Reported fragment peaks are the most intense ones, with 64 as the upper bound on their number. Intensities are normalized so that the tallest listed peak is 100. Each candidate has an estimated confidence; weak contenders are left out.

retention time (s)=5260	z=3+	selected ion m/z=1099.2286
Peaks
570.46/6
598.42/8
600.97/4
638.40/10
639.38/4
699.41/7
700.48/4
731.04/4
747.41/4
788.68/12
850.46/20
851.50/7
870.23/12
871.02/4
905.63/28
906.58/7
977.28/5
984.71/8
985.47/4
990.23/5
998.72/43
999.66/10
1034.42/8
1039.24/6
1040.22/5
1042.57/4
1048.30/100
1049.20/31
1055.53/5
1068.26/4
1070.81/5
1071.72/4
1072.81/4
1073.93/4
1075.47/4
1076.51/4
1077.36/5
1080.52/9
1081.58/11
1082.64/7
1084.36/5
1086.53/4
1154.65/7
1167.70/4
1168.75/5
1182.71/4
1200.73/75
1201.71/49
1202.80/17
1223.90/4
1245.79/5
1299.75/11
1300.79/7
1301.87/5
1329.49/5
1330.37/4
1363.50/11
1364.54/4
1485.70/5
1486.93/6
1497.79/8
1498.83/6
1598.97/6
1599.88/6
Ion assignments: y13 (1486.93), y22 2+ (1223.90), b4 (638.40), b6 (850.46), b8 (1075.47), b13 2+ (788.68), b14 2+ (870.23), b15 2+ (905.63), b16 2+ (998.72), b17 2+ (1048.30), b4 iso1 (639.38), b6 iso1 (851.50)
Call: (+229.16)-HGVDPDPQGTQVDYAWVP(+15.99)GSFEIPLVAR
Reliability: 0.30
Lower-ranked matches: (+229.16)-HGVDPDPQGTQVDYAWVPGSFEIP(+15.99)LVAR (0.10)
Measured neutral mass: 3294.664 Da

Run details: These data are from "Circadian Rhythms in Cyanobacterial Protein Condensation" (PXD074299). The analysed material came from Synechococcus elongatus PCC 7942 = FACHB-805. Sample details: strain: PCC 7942; time: dawn; extract: insoluble pellet fraction. The peptides result from digestion with trypsin. The fragmentation method was CID, and the measurements were made on Orbitrap Fusion Lumos. Fragment masses are of low resolution, good to about 0.5 m/z.